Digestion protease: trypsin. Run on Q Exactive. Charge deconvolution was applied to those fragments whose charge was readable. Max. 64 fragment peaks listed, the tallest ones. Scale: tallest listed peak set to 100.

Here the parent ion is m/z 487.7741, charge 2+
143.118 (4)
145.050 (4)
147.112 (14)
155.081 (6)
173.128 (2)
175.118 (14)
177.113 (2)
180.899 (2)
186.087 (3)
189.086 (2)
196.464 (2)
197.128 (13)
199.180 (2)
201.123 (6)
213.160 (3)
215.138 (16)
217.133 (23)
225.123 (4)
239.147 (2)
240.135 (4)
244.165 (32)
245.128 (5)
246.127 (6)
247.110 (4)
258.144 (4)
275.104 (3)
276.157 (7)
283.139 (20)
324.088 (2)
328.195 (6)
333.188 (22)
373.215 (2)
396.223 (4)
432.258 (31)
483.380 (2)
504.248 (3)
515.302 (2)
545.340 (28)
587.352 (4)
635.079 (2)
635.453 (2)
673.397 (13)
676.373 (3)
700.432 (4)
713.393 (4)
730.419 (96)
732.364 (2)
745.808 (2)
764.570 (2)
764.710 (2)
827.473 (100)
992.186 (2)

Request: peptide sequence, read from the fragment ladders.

With a charge of 2+, the precursor at m/z 487.7741 amounts to 973.534 Da as a neutral molecule.

Starting from water plus a proton (19.018), the y series reads from the C-terminus:
y1 175.118: +156.100 = R
y3 333.188: +158.070 = possibly A + S, or G + T
y4 432.258: +99.070 = V
y5 545.340: +113.082 = L/I
y6 673.397: +128.057 = Q
y7 730.419: +57.022 = G
y8 827.473: +97.054 = P
The gap from the last y ion to the whole peptide (MH+) is 147.07, which corresponds to F

With a proton (1.007) as the starting point, the b ladder from the N-terminus reads:
b2 245.128: +244.121 = possibly F + P, or L/I + M
b 713.393: +468.265 = unidentified residues
From the last b ion up to MH+ less water: 243.14 = possibly D + K, or R + S

From b 713.393, y 333.188 and the neutral mass: 71.03 = A
From b 713.393, y 175.118 and the neutral mass: 87.04 = S

The matched peptide reads FPGQLVASR and has a calculated mass of 973.535 Da. The mass differences alone cannot distinguish L from I.

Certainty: 99%
Fragment ions: y1 at 175.12; y3 at 333.19; y4 at 432.26; y5 at 545.34; y6 at 673.40; y7 at 730.42; y8 at 827.47; b2 at 245.13; b7 at 713.39; y6-H2O(2+) at 328.20; a2 at 217.13; internal PG at 155.08; internal GQ at 186.09; internal LV at 213.16; internal VAS-H2O at 240.14; internal VAS at 258.14; internal PGQ at 283.14; internal PGQL at 396.22